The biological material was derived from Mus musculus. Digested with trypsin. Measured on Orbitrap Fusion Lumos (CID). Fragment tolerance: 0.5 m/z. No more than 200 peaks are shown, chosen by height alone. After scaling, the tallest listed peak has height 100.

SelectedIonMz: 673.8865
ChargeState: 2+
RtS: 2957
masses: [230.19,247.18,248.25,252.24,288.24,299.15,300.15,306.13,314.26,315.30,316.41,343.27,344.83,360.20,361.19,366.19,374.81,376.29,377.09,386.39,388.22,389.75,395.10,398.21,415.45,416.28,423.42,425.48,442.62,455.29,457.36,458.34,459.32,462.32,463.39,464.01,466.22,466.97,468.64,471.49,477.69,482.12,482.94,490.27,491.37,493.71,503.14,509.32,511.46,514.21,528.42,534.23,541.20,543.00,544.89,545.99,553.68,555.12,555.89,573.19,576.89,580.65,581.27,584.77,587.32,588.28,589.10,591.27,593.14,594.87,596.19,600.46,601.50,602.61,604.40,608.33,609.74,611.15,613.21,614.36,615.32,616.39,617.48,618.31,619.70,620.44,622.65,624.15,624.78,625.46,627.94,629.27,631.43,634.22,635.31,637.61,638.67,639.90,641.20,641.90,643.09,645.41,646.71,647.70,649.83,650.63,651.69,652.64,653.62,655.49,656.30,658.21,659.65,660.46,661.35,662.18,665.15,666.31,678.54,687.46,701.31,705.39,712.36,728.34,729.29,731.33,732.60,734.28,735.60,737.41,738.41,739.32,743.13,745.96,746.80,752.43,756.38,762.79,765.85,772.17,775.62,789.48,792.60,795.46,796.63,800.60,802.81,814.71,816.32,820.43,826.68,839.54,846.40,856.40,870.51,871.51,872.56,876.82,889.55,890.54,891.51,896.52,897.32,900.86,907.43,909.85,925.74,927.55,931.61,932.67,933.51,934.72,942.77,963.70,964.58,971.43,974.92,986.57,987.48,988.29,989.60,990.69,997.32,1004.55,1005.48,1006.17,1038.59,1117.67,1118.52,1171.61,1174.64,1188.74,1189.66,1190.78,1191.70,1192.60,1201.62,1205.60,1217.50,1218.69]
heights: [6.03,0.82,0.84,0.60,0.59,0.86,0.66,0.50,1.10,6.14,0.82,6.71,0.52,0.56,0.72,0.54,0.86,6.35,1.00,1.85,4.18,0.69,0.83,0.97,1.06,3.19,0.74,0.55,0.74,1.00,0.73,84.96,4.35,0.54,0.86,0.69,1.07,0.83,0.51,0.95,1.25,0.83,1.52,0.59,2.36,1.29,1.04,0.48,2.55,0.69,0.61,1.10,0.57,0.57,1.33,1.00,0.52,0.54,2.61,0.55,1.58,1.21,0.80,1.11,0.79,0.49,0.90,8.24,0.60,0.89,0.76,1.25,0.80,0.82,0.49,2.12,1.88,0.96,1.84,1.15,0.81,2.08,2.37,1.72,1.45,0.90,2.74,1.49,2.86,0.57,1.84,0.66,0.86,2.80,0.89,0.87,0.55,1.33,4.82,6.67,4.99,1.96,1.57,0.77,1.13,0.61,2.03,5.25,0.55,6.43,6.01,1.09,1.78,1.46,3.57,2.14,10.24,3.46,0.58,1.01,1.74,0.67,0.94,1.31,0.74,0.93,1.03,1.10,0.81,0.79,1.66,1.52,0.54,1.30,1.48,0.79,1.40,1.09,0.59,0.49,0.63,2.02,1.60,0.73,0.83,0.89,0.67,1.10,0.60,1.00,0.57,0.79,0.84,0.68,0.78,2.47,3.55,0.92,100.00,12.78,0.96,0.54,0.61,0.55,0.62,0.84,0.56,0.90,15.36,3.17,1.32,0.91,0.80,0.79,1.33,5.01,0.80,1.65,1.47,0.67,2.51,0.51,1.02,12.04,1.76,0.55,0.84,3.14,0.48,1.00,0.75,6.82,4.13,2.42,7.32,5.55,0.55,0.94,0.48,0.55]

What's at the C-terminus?
Residue: lysine (K).

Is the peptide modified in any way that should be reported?
Yes, it bears a TMT 6/10/11-plex tag on the N-terminus and a TMT 6/10/11-plex tag on K9.

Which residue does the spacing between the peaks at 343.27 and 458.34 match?
The residue mass of aspartate (D) is 115.03, which matches the gap of 115.07.

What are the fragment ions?
315.30 is a1+; 343.27 is b1+; 376.29 is y1+; 458.34 is b2+; 591.27 is y4+; 661.35 is y5-NH3+; 665.15 is precursor-H2O++; 871.51 is y7-H2O+; 872.56 is y7-NH3+; 889.55 is y7+; 890.54 is y7+ 13C; 971.43 is b8+; 1004.55 is y8+; 1005.48 is y8+ 13C

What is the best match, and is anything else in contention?
1. [TMT6plex]-IDPNSGGTK[TMT6plex] [confident]

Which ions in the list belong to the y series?
y1, y4, y7 and y8.